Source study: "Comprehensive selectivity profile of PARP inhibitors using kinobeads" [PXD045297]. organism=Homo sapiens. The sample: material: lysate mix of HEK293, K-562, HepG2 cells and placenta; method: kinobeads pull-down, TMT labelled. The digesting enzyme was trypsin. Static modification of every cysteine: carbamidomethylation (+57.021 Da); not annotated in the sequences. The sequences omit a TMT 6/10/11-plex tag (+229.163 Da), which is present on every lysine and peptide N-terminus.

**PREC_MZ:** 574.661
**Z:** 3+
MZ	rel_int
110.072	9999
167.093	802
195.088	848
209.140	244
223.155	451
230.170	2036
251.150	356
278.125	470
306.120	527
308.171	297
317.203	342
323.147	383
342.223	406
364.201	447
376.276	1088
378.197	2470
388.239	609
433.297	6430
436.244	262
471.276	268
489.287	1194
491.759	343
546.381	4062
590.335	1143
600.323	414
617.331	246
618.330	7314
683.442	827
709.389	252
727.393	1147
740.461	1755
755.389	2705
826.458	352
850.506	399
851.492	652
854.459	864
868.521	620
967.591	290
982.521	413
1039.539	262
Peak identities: 376.276 -> y1; 433.297 -> y2; 546.381 -> y3; 683.442 -> y4; 342.223 -> y4²⁺; 740.461 -> y5; 868.521 -> y6; 967.591 -> y7; 317.203 -> b1; 388.239 -> b2; 489.287 -> b3; 618.330 -> b4; 755.389 -> b5; 378.197 -> b5²⁺; 854.459 -> b6; 982.521 -> b7; 491.759 -> b7²⁺; 1039.539 -> b8; 851.492 -> y6-NH3; 471.276 -> b3-H2O; 600.323 -> b4-H2O; 590.335 -> a4; 727.393 -> a5; 826.458 -> a6; 167.093 -> int. GH-CO; 195.088 -> int. GH; 223.155 -> int. HL-CO; 251.150 -> int. HL; 308.171 -> int. GHL; 323.147 -> int. QGH; 110.072 -> imm(H); 230.170 -> tag ion
Candidate peptides:
#1 SATEHVQGHLGK [99%]
Modifications: only the fixed ones; Monoisotopic mass: 1720.9626 Da; Explained intensity: 95%; Bond coverage: 11 of 11; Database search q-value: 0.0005; Protein match: Beta-adrenergic receptor kinase 1 (GRK2, P25098); Protein's organism: Homo sapiens; Observed mass: 1720.961 Da; Order not shown by the fragments: none